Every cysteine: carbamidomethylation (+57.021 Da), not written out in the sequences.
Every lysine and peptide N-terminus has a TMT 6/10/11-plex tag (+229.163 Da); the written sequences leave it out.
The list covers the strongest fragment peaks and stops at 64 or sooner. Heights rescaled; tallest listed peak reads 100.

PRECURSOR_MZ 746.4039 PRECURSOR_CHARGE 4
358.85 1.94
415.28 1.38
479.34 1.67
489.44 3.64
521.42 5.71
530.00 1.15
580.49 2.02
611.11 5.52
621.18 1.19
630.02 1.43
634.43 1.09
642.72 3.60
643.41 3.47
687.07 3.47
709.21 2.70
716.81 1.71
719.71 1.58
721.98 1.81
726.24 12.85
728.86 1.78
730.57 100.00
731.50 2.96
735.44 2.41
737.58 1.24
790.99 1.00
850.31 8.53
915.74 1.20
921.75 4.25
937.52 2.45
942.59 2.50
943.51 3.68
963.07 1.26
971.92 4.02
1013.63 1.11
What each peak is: 521.42 [y6^2+] | 580.49 [b6^2+] | 687.07 [b8^2+] | 850.31 [b11^2+]
Potential peptides:
1. KELQTTVNNPDQDKAM(+15.99)QYR (99%)
PTMs: oxidation on M16; Explained intensity: 10%; Bonds covered: 4 of 18; From protein: Coatomer subunit beta (SEC26, P41810); Protein positions: 363-381; Species: Saccharomyces cerevisiae

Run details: The sample was taken from Saccharomyces cerevisiae. Fragment m/z values are accurate only to about 0.5.